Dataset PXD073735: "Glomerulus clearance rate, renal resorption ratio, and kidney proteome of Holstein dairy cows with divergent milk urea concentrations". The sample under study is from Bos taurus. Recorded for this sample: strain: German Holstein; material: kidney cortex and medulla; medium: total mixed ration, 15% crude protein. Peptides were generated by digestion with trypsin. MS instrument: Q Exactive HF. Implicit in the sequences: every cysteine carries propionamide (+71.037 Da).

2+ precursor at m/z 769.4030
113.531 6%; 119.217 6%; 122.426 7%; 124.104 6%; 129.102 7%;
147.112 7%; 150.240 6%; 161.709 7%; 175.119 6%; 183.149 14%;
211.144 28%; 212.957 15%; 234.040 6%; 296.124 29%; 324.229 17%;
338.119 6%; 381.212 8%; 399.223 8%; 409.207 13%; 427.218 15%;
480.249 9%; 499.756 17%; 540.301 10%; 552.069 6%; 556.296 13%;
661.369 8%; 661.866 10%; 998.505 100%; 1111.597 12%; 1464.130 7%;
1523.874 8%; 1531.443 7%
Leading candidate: ESPLLPANHVTMTK
Conf.: 0.90
Not ruled out: none
Calculated monoisotopic mass: 1536.7970 Da
Precursor mass error: -3.6 ppm
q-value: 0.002
Neutral mass: 1536.791 Da
Order not fixed by the main ion series: E1-S2, P3-L4, P6-V10, T11-T13
Labelled peaks:
147.11 y(1)
480.25 y(4)
998.51 y(9)
499.76 y(9)++
1111.60 y(10)
556.30 y(10)++
661.37 y(12)++
427.22 b(4)
540.30 b(5)
129.10 y(1)-H2O
296.12 b(3)-H2O
409.21 b(4)-H2O
399.22 a(4)
183.15 internal-PL-CO
211.14 internal-PL
324.23 internal-PLL
661.87 y(12)++ 13C